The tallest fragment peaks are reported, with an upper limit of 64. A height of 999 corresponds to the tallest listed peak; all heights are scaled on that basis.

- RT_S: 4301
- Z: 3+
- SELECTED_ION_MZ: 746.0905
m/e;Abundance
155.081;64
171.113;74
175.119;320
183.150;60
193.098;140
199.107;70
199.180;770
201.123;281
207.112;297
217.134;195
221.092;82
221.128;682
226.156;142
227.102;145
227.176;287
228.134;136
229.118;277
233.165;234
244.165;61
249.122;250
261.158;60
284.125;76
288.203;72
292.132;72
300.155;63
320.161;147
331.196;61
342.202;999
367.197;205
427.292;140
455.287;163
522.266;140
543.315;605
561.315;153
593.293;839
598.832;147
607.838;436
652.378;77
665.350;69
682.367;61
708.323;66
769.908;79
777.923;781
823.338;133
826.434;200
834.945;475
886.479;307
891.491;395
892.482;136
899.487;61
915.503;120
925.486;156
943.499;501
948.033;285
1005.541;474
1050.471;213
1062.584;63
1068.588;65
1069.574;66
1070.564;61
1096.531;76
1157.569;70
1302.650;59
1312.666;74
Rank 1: LIDLLNPKDEPGRLTLIC(+57.02)R
ID confidence: 0.50
Could also be: LIDILNPKDEPGRLTLIC(+57.02)R 0.50
The sequence fits with Ile and with Leu.
Precursor neutral mass: 2235.250 Da
Fragment ions (top candidate): 155.081 [int PG] | 175.119 [y(1)] | 199.107 [int EP-CO] | 199.180 [a(2)] | 201.123 [int ID-CO] | 226.156 [int PK] | 227.102 [int EP] | 227.176 [b(2)] | 228.134 [int LN] | 229.118 [int ID] | 284.125 [int EPG] | 342.202 [b(3)] | 427.292 [a(4)] | 455.287 [b(4)] | 543.315 [y(9)++] | 561.315 [y(4)] | 598.832 [y(10)-H2O++] | 607.838 [y(10)++] | 665.350 [y(11)++] | 777.923 [y(13)++] | 826.434 [y(14)-NH3++] | 834.945 [y(14)++] | 891.491 [y(15)++] | 948.033 [y(16)++] | 1005.541 [y(17)++] | 1068.588 [y(9)-NH3] | 1312.666 [y(11)-NH3]

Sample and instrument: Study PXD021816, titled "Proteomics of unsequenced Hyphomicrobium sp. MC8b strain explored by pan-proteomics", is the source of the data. The material is from Hyphomicrobium sp. MC8b. Sample conditions: strain: MC8b; material: cells; medium: mineral minimal medium; time: exponential phase; genome: PRJEB40967. Proteins were digested with trypsin. Source instrument: Q Exactive HF.